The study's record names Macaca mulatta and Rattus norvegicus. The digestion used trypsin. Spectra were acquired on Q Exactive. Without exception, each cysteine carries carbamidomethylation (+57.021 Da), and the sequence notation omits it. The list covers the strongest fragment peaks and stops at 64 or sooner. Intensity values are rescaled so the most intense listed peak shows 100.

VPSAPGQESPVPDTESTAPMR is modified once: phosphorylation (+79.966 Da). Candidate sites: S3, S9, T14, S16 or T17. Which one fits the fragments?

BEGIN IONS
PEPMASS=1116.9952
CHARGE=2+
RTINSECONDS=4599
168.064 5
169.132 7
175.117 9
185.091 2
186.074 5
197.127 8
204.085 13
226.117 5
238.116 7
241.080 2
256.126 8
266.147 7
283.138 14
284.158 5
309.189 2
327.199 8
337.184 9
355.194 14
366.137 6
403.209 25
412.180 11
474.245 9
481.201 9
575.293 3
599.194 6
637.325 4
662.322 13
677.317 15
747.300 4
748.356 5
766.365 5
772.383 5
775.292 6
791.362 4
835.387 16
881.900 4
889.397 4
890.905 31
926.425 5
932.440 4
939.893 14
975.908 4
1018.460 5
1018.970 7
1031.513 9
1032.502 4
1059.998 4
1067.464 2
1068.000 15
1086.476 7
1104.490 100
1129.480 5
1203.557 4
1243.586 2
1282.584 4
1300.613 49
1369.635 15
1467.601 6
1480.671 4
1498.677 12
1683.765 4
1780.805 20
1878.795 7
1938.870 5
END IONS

The site is S9, and the peptide is written VPSAPGQES[Phospho]PVPDTESTAPMR. On the basis of y10 at 1104.490, b11 at 1129.480 and y12 at 1300.613, the site that fits is S9, not T14. Ion evidence (b4 at 355.194, y17^2+ at 939.893 and y13 at 1467.601) fits S9, not S3. Fits S9, not S16: y6 at 662.322, y10 at 1104.490 and y12 at 1300.613.

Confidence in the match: firm, 99%
Peak identities: 169.13 a2, 175.12 y1, 185.09 internal PS, 197.13 b2, 226.12 internal APG, 238.12 internal PSA-H2O, 256.13 internal PSA, 266.15 b3-H2O, 283.14 internal PGQ, 284.16 b3, 327.20 a4, 337.18 b4-H2O, 355.19 b4, 403.21 y3, 412.18 internal PGQE, 474.25 y4, 575.29 y5, 637.33 b7, 662.32 y6, 748.36 b8-H2O, 766.37 b8, 791.36 y7, 835.39 b9-H3PO4, 890.91 y17-H3PO4^2+, 926.43 y18-H3PO4^2+, 932.44 b10-H3PO4, 939.89 y17^2+, 1018.46 y20-H3PO4^2+, 1018.97 y20-H3PO4^2+ iso1, 1031.51 b11-H3PO4, 1068.00 parent-H3PO4^2+, 1086.48 y10-H2O, 1104.49 y10, 1129.48 b11, 1203.56 y11, 1243.59 b13-H3PO4, 1300.61 y12, 1369.64 y13-H3PO4, 1467.60 y13, 1498.68 y14-H3PO4, 1780.81 y17-H3PO4, 1938.87 y19-H3PO4